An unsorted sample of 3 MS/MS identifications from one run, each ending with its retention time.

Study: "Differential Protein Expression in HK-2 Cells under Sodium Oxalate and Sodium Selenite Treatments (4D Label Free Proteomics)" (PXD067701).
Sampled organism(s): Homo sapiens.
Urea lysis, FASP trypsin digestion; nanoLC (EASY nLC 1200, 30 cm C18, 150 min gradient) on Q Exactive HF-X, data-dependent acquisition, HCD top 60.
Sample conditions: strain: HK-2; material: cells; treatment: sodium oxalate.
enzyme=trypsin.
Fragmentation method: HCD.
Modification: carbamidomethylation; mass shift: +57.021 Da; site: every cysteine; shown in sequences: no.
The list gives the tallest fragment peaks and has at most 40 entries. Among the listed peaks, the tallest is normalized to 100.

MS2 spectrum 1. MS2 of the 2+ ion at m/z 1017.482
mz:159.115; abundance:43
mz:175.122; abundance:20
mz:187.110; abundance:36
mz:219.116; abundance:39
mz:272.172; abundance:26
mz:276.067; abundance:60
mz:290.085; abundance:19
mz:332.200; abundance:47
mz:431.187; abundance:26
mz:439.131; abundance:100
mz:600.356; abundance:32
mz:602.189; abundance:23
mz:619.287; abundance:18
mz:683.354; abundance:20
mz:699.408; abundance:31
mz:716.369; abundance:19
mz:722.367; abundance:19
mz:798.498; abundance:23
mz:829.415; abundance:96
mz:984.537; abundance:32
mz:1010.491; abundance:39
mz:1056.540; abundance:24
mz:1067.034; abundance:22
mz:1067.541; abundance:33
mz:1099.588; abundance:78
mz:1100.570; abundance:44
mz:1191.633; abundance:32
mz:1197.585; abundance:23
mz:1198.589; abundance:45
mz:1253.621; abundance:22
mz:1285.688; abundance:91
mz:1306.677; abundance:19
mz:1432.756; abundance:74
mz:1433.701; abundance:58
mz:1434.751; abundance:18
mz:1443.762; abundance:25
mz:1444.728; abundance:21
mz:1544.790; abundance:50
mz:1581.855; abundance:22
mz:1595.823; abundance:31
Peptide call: CDYYFSVDADVVLTNPR - 0.99
Peak annotations:
internal-SV-CO 159.115
y1 175.122
internal-SV 187.110
y2 272.172
b2 276.067
b3 439.131
y5 600.356
b4 602.189
y6 699.408
y7 798.498
y9 984.537
y10 1099.588
y12 1285.688
y13 1432.756
y14 1595.823
Eluted at 97.1 min

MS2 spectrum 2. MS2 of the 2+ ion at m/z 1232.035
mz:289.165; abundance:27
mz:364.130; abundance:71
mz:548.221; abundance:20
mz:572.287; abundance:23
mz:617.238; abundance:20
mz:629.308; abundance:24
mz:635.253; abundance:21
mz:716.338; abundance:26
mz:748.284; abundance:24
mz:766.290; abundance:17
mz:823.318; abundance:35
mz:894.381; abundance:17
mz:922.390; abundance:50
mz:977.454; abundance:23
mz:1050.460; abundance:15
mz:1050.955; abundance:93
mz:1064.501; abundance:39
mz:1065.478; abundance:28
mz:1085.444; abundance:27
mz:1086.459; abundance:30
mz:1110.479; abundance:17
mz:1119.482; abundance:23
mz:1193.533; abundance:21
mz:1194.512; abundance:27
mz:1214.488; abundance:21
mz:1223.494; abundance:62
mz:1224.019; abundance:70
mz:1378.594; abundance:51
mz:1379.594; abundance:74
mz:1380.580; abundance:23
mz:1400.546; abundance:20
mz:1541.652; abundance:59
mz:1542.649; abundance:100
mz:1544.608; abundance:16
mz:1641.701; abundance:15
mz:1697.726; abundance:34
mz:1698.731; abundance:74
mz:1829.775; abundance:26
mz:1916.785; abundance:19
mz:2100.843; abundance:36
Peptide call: [Gln->pyro-Glu]-QDHPSSMGVYGQESGGFSGPGENR - 0.99
Peak annotations:
y2 289.165
b3 364.130
b5 548.221
y5 572.287
b6-H2O 617.238
y6 629.308
b6 635.253
y7 716.338
b7-H2O 748.284
b7 766.290
b8 823.318
a9 894.381
b9 922.390
y10 977.454
y21²⁺ 1050.460
y11 1064.501
b10 1085.444
y22-NH3²⁺ 1110.479
y12 1193.533
p-NH3²⁺ 1223.494
y14 1378.594
y14 isotope 1379.594
y15 1541.652
y15 isotope 1542.649
Eluted at 29.6 min

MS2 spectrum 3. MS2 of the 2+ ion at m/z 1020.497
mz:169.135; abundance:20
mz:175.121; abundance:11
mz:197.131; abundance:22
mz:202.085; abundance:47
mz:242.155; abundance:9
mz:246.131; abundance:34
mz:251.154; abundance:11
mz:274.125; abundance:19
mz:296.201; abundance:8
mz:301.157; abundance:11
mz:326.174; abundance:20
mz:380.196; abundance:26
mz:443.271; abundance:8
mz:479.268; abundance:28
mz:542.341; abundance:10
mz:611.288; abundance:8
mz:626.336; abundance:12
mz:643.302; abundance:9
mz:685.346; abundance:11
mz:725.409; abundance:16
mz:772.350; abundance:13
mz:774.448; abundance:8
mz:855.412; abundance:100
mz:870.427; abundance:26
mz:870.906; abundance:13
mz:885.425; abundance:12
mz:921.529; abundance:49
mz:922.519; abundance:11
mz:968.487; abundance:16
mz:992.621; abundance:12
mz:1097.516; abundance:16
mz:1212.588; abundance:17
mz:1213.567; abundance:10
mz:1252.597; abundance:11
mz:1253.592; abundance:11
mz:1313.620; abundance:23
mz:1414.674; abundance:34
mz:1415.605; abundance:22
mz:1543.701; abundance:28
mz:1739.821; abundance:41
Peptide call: SNVPVETTDEIPFSFSDR - 0.99
Peak annotations:
internal-VP-CO 169.135
y1 175.121
internal-VP 197.131
b2 202.085
internal-VPV 296.201
b3 301.157
internal-PVE 326.174
b4-H2O 380.196
b5-H2O 479.268
y5 611.288
internal-PVETTD 643.302
y13²⁺ 772.350
y7 855.412
y15²⁺ 870.427
y8 968.487
y9 1097.516
y10 1212.588
y11 1313.620
y12 1414.674
y13 1543.701
y15 1739.821
Eluted at 87.5 min